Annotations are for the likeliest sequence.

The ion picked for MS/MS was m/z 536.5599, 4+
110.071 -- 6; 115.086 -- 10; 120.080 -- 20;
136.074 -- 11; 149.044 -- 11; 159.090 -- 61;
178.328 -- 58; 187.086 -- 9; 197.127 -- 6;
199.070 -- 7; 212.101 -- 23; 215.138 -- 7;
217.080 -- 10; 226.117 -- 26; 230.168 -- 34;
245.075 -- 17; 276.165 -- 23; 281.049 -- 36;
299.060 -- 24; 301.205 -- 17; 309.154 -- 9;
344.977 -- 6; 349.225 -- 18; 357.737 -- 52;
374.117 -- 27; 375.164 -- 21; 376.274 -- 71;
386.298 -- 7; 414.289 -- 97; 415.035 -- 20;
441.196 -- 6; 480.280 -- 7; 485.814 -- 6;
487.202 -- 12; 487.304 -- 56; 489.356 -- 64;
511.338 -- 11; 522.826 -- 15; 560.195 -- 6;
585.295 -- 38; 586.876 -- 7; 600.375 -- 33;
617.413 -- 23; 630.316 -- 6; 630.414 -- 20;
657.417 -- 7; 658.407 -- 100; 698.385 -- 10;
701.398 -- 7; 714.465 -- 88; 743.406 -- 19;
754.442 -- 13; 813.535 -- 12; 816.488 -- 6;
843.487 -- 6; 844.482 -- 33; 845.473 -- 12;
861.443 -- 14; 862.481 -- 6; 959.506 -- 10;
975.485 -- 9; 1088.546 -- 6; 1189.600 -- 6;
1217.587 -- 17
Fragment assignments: 120.080 imm F; 159.090 imm W; 197.127 internal VP; 217.080 internal N[Deamidated]E-CO; 226.117 internal PQ; 230.168 intact tag; 245.075 internal N[Deamidated]E; 301.205 b1; 349.225 y4-NH3(2+); 357.737 y4(2+); 374.117 internal N[Deamidated]EE; 376.274 y1; 386.298 a2; 414.289 b2; 487.202 internal N[Deamidated]EEI; 489.356 y2; 511.338 b3; 560.195 internal WN[Deamidated]EE; 617.413 y3; 630.414 a4; 658.407 b4; 714.465 y4; 743.406 y10(2+); 813.535 y5; 816.488 a5; 844.482 b5; 959.506 b6; 1088.546 b7; 1189.600 a8; 1217.587 b8
Putative IDs:
1. [TMT6plex]-ALPFWN[Deamidated]EEIVPQIK[TMT6plex] | 95%
Mods: a TMT 6/10/11-plex tag on the N-terminus, deamidation on N6 and a TMT 6/10/11-plex tag on K14 | Chemical formula: C97[13C]8H161N19[15N]2O26 | Monoisotopic mass: 2142.2131 Da | Mass error: -1.2 ppm | Explained intensity: 62%

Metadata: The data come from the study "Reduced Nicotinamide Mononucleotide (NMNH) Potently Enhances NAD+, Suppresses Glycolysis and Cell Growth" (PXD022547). Sample: Homo sapiens. The sample: material: cultured cells. The digest was prepared with trypsin. Measured on Orbitrap Fusion Lumos (HCD).